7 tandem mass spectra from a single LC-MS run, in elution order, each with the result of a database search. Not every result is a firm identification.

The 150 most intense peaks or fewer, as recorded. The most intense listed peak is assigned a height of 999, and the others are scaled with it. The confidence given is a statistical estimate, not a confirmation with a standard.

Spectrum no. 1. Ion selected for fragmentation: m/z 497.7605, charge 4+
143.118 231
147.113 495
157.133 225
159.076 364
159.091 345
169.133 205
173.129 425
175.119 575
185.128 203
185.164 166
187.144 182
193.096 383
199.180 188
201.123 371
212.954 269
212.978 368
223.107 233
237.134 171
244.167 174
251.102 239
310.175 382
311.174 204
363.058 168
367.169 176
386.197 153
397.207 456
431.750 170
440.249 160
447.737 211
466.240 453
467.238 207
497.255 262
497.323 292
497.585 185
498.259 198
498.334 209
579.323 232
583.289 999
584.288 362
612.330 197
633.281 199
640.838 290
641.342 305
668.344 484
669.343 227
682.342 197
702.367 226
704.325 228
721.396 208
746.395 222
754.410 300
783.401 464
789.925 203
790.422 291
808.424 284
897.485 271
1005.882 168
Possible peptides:
- TGYSANIVFHTKPFYGGK picked at isotope +1	good, 85%
- none of these	speculative, 15%
Source protein: Oxysterol-binding protein (OSBPL9, Q0P5N3)
Annotated peaks:
  147.113 y1
  159.076 b2
  640.838 y11(2+)
  641.342 y11(2+)+i
  668.344 y6
  669.343 y6+i
  754.410 y13(2+)
  789.925 y14(2+)
  790.422 y14(2+)+i
  897.485 y8

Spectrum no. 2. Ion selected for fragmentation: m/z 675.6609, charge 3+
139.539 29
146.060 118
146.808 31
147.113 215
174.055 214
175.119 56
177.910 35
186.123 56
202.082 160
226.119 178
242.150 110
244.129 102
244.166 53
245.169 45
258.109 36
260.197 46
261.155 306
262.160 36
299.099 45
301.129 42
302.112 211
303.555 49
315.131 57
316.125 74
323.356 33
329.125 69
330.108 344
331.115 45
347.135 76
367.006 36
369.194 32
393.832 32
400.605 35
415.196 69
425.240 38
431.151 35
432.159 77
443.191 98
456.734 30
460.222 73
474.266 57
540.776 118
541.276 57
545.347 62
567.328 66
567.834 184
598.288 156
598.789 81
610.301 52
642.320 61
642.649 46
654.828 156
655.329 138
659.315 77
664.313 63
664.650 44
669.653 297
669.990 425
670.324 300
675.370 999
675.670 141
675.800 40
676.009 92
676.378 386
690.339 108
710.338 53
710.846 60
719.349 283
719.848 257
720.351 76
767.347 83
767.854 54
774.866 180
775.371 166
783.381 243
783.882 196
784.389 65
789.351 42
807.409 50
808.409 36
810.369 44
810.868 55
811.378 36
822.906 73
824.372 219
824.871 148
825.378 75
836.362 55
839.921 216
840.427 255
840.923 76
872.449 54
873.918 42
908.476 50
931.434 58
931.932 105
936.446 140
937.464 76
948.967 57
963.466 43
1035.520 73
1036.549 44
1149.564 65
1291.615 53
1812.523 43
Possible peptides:
- QW[Dioxidation]LQEIDRYASENVNK	good, 90%
Annotated peaks:
  147.113 y1
  242.150 internal LQ
  244.129 y2-NH3
  258.109 internal QE
  261.155 y2
  262.160 y2+i
  329.125 b2-H2O
  330.108 b2-NH3
  331.115 b2-NH3+i
  347.135 b2
  443.191 b3-NH3
  460.222 b3
  474.266 y4
  540.776 y9(2+)
  541.276 y9(2+)+i
  598.288 y10(2+)
  598.789 y10(2+)+i
  654.828 y11(2+)
  655.329 y11(2+)+i
  659.315 b10-H2O(2+)
  669.653 parent-H2O(3+)
  669.990 parent-NH3(3+)
  670.324 parent-NH3(3+)+i
  690.339 y6
  710.338 y12-H2O(2+)
  710.846 y12-NH3(2+)
  719.349 y12(2+)
  719.848 y12(2+)+i
  720.351 y12(2+)+2i
  767.347 b12-H2O(2+)
  767.854 b12-H2O(2+)+i
  774.866 y13-NH3(2+)
  775.371 y13-NH3(2+)+i
  783.381 y13(2+)
  783.882 y13(2+)+i
  784.389 y13(2+)+2i
  824.372 b13-H2O(2+)
  824.871 b13-H2O(2+)+i
  825.378 b13-H2O(2+)+2i
  839.921 y14(2+)
  840.427 y14(2+)+i
  840.923 y14(2+)+2i
  873.918 b14-H2O(2+)
  948.967 y15(2+)
  1291.615 y11-NH3

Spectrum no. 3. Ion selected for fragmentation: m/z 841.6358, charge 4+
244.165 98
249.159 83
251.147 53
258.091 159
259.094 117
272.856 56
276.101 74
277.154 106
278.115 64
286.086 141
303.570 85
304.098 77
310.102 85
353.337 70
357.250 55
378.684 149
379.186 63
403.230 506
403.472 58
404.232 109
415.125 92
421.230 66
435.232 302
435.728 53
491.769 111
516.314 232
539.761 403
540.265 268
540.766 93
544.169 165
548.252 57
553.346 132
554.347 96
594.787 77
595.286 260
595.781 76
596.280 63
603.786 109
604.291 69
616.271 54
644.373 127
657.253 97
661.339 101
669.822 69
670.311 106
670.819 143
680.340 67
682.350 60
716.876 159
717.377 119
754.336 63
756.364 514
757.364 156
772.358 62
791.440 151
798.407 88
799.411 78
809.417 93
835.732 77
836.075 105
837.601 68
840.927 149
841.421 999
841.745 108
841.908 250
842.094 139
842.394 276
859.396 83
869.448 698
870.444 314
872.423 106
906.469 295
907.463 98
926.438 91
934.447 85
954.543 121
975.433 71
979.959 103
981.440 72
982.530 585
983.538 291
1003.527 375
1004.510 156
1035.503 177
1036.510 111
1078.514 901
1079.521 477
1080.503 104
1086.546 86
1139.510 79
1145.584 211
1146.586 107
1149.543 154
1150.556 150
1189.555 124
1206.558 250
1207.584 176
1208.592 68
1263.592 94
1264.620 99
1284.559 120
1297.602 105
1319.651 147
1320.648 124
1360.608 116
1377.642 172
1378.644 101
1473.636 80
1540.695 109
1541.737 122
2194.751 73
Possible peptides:
- EC[Propionamide]EEIIRN[Deamidated]GGETSEM[Oxidation]YLIQPEDSSKPYR picked at isotope +2	good, 90%
Source protein: Fibrinogen beta chain (FGB, A0AAA9RU55)
Annotated peaks:
  276.101 a2
  286.086 b2-H2O
  304.098 b2
  415.125 b3-H2O
  435.232 y3
  539.761 y9(2+)
  540.265 y9(2+)+i
  540.766 y9(2+)+2i
  544.169 b4-H2O
  594.787 y10-H2O(2+)
  595.286 y10-NH3(2+)
  603.786 y10(2+)
  604.291 y10(2+)+i
  657.253 b5-H2O
  716.876 y12(2+)
  717.377 y12(2+)+i
  798.407 y13(2+)
  926.438 b7-H2O
  979.959 y16(2+)
  1078.514 y9
  1079.521 y9+i
  1189.555 y10-NH3
  1206.558 y10
  1284.559 b11-H2O
  1319.651 y11
  1320.648 y11+i
  1473.636 b13-NH3

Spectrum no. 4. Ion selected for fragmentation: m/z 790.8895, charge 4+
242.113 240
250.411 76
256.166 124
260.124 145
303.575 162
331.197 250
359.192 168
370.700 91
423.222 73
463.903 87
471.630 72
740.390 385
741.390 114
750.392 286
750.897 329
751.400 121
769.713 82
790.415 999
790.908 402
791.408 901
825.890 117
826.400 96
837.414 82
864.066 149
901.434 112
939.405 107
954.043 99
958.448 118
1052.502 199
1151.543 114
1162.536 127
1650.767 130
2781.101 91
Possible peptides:
- TTGVVLDSGDGVTHAVPVYEGFAM[Oxidation]PHSIMR picked at isotope +1	tentative, 60%
- none of these	tentative, 40%
Annotated peaks:
  242.113 b3-H2O
  256.166 internal GVV
  260.124 b3
  331.197 a4
  359.192 b4
  370.700 y6(2+)
  740.390 y6
  741.390 y6+i
  825.890 y14(2+)
  901.434 y25(3+)
  958.448 y8
  1162.536 y10
  1650.767 y14

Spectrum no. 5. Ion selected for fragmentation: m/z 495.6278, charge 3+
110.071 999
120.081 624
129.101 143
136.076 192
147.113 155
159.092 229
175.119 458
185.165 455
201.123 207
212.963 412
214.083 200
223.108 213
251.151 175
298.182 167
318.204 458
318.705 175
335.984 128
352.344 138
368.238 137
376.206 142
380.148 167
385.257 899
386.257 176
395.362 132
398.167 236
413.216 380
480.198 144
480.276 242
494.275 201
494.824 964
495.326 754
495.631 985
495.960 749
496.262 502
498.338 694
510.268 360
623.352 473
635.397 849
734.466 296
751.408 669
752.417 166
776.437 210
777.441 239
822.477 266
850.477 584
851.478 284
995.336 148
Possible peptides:
- [Formyl]-LRDPLQVHLPLR	good, 85%
- none of these	speculative, 15%
Source protein: Calcium uniporter protein (MCU, A0AAA9SGL4)
Annotated peaks:
  110.071 H immonium
  175.119 y1
  251.151 internal HL
  298.182 b2
  318.204 y5(2+)
  318.705 y5(2+)+i
  376.206 b6(2+)
  385.257 y3
  386.257 y3+i
  413.216 b3
  495.631 parent(3+)
  498.338 y4
  510.268 b4
  623.352 b5
  635.397 y5
  734.466 y6
  751.408 b6
  752.417 b6+i
  822.477 a7
  850.477 b7
  851.478 b7+i

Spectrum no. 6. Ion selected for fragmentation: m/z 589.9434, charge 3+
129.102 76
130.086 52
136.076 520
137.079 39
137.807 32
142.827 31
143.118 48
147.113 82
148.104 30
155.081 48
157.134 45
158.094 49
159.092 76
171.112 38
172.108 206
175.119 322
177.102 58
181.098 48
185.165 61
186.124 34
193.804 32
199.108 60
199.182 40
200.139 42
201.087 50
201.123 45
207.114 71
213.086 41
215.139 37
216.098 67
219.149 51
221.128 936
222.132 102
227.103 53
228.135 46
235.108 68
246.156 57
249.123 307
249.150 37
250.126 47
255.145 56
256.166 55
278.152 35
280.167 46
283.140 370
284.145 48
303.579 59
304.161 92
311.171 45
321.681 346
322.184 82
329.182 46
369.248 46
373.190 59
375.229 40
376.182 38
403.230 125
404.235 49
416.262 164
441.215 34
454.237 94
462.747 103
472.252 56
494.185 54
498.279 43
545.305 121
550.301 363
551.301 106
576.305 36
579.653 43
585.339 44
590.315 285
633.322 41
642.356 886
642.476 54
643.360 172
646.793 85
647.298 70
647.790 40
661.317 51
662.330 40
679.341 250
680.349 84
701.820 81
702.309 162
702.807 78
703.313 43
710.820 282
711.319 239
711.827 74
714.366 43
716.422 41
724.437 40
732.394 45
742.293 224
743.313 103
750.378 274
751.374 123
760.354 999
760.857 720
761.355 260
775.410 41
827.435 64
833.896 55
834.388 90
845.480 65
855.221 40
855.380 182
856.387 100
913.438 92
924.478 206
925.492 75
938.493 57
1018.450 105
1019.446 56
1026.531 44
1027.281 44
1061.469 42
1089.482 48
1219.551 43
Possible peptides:
- TFVQEDIYAEFVER plus a sodium ion in place of a proton (+21.982 Da), site not determined	good, 90%
Source protein: Aldehyde dehydrogenase, mitochondrial (ALDH2, P20000)
Annotated peaks:
  136.076 Y immonium
  137.079 Y immonium+i
  158.094 y1-NH3
  175.119 y1
  200.139 internal VQ-CO
  201.087 internal AE
  207.114 internal YA-CO
  221.128 a2
  222.132 a2+i
  228.135 internal VQ
  235.108 internal YA
  249.123 b2
  250.126 b2+i
  304.161 y2
  403.230 y3
  404.235 y3+i
  494.185 internal VQE[Cation:Na]D
  550.301 y4
  551.301 y4+i
  646.793 y10(2+)
  647.298 y10(2+)+i
  679.341 y5
  680.349 y5+i
  701.820 y11-H2O(2+)
  702.309 y11-NH3(2+)
  702.807 y11-NH3(2+)+i
  703.313 y11-NH3(2+)+2i
  710.820 y11(2+)
  711.319 y11(2+)+i
  742.293 b6
  750.378 y6
  760.354 y12(2+)
  760.857 y12(2+)+i
  761.355 y12(2+)+2i
  833.896 y13(2+)
  855.380 b7
  856.387 b7+i
  913.438 y7
  1018.450 b8
  1019.446 b8+i
  1026.531 y8
  1089.482 b9

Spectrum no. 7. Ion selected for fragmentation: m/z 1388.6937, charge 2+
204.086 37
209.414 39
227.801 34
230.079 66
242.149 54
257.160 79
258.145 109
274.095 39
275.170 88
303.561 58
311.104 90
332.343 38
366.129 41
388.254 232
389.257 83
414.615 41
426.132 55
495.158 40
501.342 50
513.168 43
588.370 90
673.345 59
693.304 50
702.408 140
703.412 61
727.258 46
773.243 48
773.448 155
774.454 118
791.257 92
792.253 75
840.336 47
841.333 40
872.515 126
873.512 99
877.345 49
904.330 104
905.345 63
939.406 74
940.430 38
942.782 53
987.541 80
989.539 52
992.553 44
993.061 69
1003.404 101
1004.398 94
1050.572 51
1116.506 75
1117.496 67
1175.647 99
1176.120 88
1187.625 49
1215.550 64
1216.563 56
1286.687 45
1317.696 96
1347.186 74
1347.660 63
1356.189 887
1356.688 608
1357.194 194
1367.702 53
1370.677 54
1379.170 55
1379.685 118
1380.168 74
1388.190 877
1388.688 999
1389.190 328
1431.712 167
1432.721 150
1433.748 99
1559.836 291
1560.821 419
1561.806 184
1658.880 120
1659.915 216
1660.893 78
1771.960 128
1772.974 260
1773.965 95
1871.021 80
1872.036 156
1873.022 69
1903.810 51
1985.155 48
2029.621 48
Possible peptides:
- YM[Oxidation]DSYDIVLVKDESLDVANSILQK picked at isotope +2	firm, 99%
Annotated peaks:
  257.160 y2-H2O
  258.145 y2-NH3
  275.170 y2
  311.104 b2
  366.129 internal DSY
  388.254 y3
  389.257 y3+i
  426.132 b3
  495.158 b4-H2O
  501.342 y4
  513.168 b4
  588.370 y5
  702.408 y6
  703.412 y6+i
  773.243 b6-H2O
  773.448 y7
  774.454 y7+i
  791.257 b6
  792.253 b6+i
  840.336 b7-CH4SO
  841.333 b7-CH4SO+i
  872.515 y8
  873.512 y8+i
  904.330 b7
  939.406 b8-CH4SO
  987.541 y9
  992.553 y18(2+)
  993.061 y18(2+)+i
  1003.404 b8
  1004.398 b8+i
  1116.506 b9
  1215.550 b10
  1216.563 b10+i
  1379.170 parent-NH3(2+)
  1431.712 y13
  1432.721 y13+i
  1559.836 y14
  1658.880 y15
  1771.960 y16
  1772.974 y16+i
  1773.965 y16+2i
  1871.021 y17
  1872.036 y17+i

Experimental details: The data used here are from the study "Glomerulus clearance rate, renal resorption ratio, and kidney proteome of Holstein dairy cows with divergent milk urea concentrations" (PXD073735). Sample origin: Bos taurus. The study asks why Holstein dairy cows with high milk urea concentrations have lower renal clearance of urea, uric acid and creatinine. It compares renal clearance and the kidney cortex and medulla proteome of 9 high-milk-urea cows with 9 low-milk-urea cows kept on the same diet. Recorded for this sample: strain: German Holstein; material: kidney cortex and medulla; medium: total mixed ration, 15% crude protein. The enzyme used for digestion was trypsin. MS used: Q Exactive HF.